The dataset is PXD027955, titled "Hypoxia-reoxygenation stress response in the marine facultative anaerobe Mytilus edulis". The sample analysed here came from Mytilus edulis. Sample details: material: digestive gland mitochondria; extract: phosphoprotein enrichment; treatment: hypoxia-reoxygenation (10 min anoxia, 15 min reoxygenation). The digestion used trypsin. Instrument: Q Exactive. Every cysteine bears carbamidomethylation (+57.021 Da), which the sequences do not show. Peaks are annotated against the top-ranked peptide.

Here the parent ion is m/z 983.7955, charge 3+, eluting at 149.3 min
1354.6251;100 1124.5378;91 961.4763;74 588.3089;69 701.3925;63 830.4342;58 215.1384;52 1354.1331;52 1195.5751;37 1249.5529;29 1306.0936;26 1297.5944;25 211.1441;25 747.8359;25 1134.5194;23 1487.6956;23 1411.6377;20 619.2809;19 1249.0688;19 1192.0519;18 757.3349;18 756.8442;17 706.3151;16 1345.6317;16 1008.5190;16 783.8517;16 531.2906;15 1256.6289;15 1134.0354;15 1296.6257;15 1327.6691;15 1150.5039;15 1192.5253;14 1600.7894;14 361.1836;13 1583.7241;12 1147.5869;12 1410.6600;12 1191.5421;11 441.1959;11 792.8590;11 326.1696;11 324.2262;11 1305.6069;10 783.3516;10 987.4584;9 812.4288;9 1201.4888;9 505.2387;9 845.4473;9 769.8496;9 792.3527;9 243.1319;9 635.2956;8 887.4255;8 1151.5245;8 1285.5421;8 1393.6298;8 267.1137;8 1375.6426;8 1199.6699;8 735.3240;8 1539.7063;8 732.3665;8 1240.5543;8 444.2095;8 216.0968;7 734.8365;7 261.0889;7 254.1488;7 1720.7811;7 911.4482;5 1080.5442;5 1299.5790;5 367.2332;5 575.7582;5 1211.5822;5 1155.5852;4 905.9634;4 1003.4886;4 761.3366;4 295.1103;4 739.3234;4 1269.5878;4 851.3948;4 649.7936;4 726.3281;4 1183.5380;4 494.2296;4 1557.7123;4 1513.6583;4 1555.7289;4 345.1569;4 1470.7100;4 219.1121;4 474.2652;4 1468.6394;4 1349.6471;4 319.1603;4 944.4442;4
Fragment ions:
y3 +GER 361.1836
y4 +L 474.2652
y5 +G 531.2906
y6 +G 588.3089
y7 +L 701.3925
y8 +E 830.4342
y9 +M 961.4763
y10 +Y 1124.5378
y11 +A 1195.5751
y12 +T 1296.6257
y13 +N 1410.6600
y14 +F 1557.7123
y15 +Y 1720.7811
y17++ +RE 1003.4886
y19++ +NF 1134.0354
y20++ +D 1191.5421
y21++ +D 1249.0688
y22++ +L 1305.6069
y23++ +P 1354.1331
b2 +EI 243.1319
b8 944.4442
b12 1539.7063
y8-H2O 812.4288
y13-NH3 1393.6298
y21-NH3++ 1240.5543
y23-NH3++ 1345.6317
b10-H2O 1211.5822
b11-NH3 1375.6426
a2 215.1384
internal IP 211.1441
internal NT 216.0968
internal ME 261.0889
internal YM-CO 267.1137
internal YM 295.1103
internal IPL 324.2262
internal PLD 326.1696
internal PLDD 441.1959
y20++ iso1 1192.0519
y23++ iso1 1354.6251
Plausible peptides:
* EIPLDDNFREYFNTAYMELGGLGER	secure
PTMs: none; Calculated mass: 2948.3651 Da; Precursor error: -0.1 ppm; Backbone bonds with an ion: 19 of 24; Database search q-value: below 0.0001; Neutral mass: 2948.365 Da